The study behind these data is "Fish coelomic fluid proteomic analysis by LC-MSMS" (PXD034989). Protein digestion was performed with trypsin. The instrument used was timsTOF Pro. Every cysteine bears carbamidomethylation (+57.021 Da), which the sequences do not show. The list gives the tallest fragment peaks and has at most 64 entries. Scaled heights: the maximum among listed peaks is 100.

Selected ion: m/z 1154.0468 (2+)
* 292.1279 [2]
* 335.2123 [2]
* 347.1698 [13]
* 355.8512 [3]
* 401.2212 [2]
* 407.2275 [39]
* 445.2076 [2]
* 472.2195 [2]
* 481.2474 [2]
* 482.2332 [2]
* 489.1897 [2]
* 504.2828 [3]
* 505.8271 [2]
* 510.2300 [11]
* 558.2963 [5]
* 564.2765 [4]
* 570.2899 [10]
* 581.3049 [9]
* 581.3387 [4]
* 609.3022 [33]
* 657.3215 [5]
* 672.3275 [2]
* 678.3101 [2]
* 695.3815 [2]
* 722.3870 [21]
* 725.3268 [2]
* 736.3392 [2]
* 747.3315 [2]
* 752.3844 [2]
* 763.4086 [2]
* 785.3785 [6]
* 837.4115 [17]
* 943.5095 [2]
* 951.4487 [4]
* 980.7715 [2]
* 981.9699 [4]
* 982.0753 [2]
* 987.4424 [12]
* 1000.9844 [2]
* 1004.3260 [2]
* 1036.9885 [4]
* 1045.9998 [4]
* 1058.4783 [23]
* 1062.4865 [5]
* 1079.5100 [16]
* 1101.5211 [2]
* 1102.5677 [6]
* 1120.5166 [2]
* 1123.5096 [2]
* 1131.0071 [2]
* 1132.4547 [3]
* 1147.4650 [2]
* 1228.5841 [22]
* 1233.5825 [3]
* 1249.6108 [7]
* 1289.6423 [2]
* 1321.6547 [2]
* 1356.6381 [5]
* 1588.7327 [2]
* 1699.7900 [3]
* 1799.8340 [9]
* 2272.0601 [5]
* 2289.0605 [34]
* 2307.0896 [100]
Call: AFQYVIDNQGIASDQSYPYK - near certain
Modifications: none
Chemical formula: C105H151N25O34
Calculated monoisotopic mass: 2306.0855 Da
Precursor error: -2.8 ppm
Intensity explained: 71%
Bond coverage: 13 of 19
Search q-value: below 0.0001
Observed mass: 2306.079 Da
Residues whose order the peaks leave open: A1-Q3, G10-I11, S13-D14, P18-K20
Ion assignments:
407.2275	y3 +PYK
570.2899	y4 +Y
657.3215	y5 +S
785.3785	y6 +Q
987.4424	y8 +SD
1058.4783	y9 +A
1228.5841	y11 +GI
1356.6381	y12 +Q
347.1698	b3 +AFQ
510.2300	b4 +Y
609.3022	b5 +V
722.3870	b6 +I
837.4115	b7 +D
951.4487	b8 +N
1079.5100	b9 +Q
1249.6108	b11 +GI
1062.4865	b9-17
581.3049	a5
2307.0896	prec
292.1279	internal QY
504.2828	internal QYVI